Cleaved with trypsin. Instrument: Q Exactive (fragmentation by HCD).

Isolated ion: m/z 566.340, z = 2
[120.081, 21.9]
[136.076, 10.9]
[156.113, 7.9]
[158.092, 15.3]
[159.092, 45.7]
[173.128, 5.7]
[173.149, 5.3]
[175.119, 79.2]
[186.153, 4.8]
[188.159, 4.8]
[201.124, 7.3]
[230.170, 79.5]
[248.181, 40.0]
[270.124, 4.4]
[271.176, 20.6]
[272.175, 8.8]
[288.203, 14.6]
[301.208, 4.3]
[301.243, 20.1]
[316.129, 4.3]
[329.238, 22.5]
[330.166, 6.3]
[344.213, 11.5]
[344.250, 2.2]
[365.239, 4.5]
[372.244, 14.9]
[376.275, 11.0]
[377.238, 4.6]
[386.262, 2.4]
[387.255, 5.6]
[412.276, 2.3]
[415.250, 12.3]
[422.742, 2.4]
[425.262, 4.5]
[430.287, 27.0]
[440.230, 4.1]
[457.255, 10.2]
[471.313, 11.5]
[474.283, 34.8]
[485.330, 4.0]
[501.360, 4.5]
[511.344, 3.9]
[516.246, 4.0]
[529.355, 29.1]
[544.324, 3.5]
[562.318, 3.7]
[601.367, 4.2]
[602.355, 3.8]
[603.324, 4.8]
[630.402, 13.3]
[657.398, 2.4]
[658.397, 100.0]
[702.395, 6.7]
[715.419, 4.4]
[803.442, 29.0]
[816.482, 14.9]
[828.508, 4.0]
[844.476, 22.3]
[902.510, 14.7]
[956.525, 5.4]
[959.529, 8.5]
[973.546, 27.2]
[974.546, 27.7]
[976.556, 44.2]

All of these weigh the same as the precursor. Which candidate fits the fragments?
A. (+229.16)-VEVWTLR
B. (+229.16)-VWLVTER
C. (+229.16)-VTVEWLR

(+229.16)-VTVEWLR, option C. Count of matched b and y ions: 5 for A, 4 for B and 11 for C.

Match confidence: 99%
Ion assignments:
m/z 658.397: b4
m/z 230.170: intact tag
m/z 175.119: y1
m/z 159.092: imm. W
m/z 474.283: y3
m/z 529.355: b3
m/z 803.442: y6
m/z 430.287: b2
m/z 329.238: b1
m/z 844.476: b5
m/z 271.176: y2-NH3
m/z 301.243: a1
m/z 158.092: y1-NH3
m/z 816.482: a5
m/z 288.203: y2
m/z 630.402: a4
m/z 457.255: y3-NH3
m/z 201.124: int(TV)
m/z 702.395: y5
m/z 330.166: int(TVE)
m/z 173.128: int(TV-CO)
m/z 603.324: y4
m/z 501.360: a3
m/z 316.129: int(EW)
m/z 516.246: int(TVEW)
m/z 511.344: b3-H2O
m/z 412.276: b2-H2O